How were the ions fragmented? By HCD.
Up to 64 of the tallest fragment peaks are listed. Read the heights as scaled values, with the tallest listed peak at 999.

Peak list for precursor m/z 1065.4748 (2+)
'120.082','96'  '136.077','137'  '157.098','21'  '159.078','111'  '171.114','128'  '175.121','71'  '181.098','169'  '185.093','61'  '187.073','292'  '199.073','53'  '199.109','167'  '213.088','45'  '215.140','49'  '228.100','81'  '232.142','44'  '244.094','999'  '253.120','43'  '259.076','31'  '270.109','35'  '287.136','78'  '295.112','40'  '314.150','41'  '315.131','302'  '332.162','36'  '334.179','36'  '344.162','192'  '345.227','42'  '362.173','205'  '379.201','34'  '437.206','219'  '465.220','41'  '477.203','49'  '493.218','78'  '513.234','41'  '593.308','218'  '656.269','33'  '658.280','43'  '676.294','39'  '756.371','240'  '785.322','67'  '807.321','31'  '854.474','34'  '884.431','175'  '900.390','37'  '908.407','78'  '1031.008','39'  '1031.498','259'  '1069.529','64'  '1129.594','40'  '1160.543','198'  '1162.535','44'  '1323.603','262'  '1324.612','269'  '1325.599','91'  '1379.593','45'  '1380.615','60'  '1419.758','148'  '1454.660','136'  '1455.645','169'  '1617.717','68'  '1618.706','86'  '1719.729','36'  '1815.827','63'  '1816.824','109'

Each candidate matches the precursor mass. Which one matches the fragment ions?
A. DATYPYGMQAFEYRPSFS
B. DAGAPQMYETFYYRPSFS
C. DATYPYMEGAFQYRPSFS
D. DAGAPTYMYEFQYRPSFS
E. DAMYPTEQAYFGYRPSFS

D

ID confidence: 0.99
Fragment matches:
* 253.120 = y2 +FS
* 437.206 = y4 +PS
* 593.308 = y5 +R
* 756.371 = y6 +Y
* 884.431 = y7 +Q
* 1031.498 = y8 +F
* 1160.543 = y9 +E
* 1323.603 = y10 +Y
* 1454.660 = y11 +M
* 1617.717 = y12 +Y
* 1815.827 = y14 +PT
* 908.407 = y14++
* 187.073 = b2 +DA
* 244.094 = b3 +G
* 315.131 = b4 +A
* 513.234 = b6 +PT
* 676.294 = b7 +Y
* 658.280 = b7-H2O
* 159.078 = a2
* 287.136 = a4
* 157.098 = internal-PS-CO
* 171.114 = internal-PT-CO
* 181.098 = internal-PT-H2O
* 185.093 = internal-PS
* 199.109 = internal-PT
* 295.112 = internal-YM
* 314.150 = internal-PSF-H2O
* 332.162 = internal-PSF
* 344.162 = internal-PTY-H2O
* 362.173 = internal-PTY
* 493.218 = internal-PTYM
* 785.322 = internal-PTYMYE
* 120.082 = imm(F)
* 136.077 = imm(Y)
* 1324.612 = y10 isotope
* 1816.824 = y14 isotope